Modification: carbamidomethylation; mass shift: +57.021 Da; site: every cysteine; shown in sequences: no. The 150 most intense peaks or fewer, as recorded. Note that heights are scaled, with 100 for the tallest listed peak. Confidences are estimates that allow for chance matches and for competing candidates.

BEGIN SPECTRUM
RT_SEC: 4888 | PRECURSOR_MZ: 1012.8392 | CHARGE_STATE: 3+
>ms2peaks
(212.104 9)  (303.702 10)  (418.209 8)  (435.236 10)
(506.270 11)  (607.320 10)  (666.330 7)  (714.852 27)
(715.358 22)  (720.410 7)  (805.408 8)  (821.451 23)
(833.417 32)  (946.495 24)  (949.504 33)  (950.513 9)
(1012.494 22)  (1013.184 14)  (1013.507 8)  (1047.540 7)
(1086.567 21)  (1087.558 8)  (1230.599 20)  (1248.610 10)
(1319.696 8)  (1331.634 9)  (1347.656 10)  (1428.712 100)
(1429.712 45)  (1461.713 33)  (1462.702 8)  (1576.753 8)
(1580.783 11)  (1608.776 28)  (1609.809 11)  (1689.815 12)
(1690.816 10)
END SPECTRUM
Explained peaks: 435.236 y3 +PYR, 506.270 y4 +A, 607.320 y5 +T, 720.410 y6 +L, 821.451 y7 +T, 949.504 y8 +Q, 1086.567 y9 +H, 1331.634 y11 +NM, 666.330 y11++, 1428.712 y12 +P, 714.852 y12++, 1689.815 y14 +NF, 833.417 b7, 946.495 b8 +I, 1047.540 b9 +T, 1248.610 b11 +NS, 1461.713 b13 +VN, 1608.776 b14 +F, 418.209 y3-NH3, 1230.599 b11-H2O, 212.104 PN internal, 715.358 y12++ isotope, 950.513 y8 isotope, 1429.712 y12 isotope, 1690.816 y14 isotope
Peptide candidates:
  RFIETGEITNSVNFPNMHQTLTAPYR - high
Chemical formula: C134H206N38O41S; Monoisotopic mass: 3035.4923 Da; Precursor error: +1.1 ppm; Share of listed intensity explained: 81%; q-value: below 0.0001; Protein: D-3-phosphoglycerate dehydrogenase (IGS65_000500, A0AAX1K2S6); Organism: Streptococcus mutans; Precursor neutral mass: 3035.496 Da; Residues the ladder does not order: R1-E7, N10-S11, N16-M17, P24-R26

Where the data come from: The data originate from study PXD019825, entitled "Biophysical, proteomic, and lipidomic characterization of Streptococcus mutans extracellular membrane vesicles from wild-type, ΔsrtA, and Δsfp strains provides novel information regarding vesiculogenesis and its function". The analysed material came from Streptococcus mutans serotype C. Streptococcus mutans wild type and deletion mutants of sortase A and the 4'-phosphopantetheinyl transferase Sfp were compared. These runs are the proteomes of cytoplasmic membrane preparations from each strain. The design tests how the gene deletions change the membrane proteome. Sample details: material: cytoplasmic membrane; medium: Terleckyj defined medium; genotype: srtA deletion. Proteolysis was carried out with trypsin. The measurements were made on Q Exactive HF.